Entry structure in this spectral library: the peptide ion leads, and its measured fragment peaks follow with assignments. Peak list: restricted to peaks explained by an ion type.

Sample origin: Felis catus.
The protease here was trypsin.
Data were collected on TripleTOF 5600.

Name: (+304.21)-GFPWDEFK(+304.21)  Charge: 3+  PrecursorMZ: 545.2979
• 159.090 — 14 imm(W);
• 305.208 — 27 intact tag;
• 362.231 — 56 b1;
• 399.162 — 16 int(PWD);
• 451.311 — 100 y1;
• 481.311 — 33 a2;
• 509.300 — 88 b2;
• 598.387 — 13 y2;
• 727.415 — 7 y3
How sure: confident

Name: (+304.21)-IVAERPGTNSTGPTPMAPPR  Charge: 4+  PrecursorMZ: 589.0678
• 127.087 — 5 int(PG-CO);
• 155.082 — 7 int(PG);
• 169.098 — 4 int(AP);
• 171.113 — 10 int(VA);
• 175.119 — 12 y1;
• 181.097 — 6 int(PT-H2O);
• 199.108 — 3 int(PT);
• 201.107 — 11 int(PM-CO);
• 229.102 — 8 int(PM);
• 255.145 — 7 y2-NH3;
• 256.130 — 5 int(PGT);
• 272.173 — 7 y2;
• 300.139 — 5 int(PMA);
• 352.198 — 24 y3-NH3;
• 369.226 — 30 y3;
• 397.194 — 3 int(PMAP);
• 418.293 — 37 b1;
• 423.238 — 4 y4-NH3;
• 440.264 — 43 y4;
• 517.362 — 10 b2;
• 571.304 — 41 y5;
• 668.358 — 100 y6;
• 735.405 — 4 b12-H2O²⁺;
• 769.411 — 6 y7;
• 866.467 — 5 y8;
• 873.545 — 3 b5;
• 923.476 — 5 y9;
• 1128.675 — 3 b8;
• 1242.716 — 8 b9;
• 1329.752 — 5 b10;
• 1430.794 — 7 b11;
• 1487.803 — 16 b12;
• 1667.909 — 4 b14-H2O;
• 1685.905 — 3 b14
How sure: confident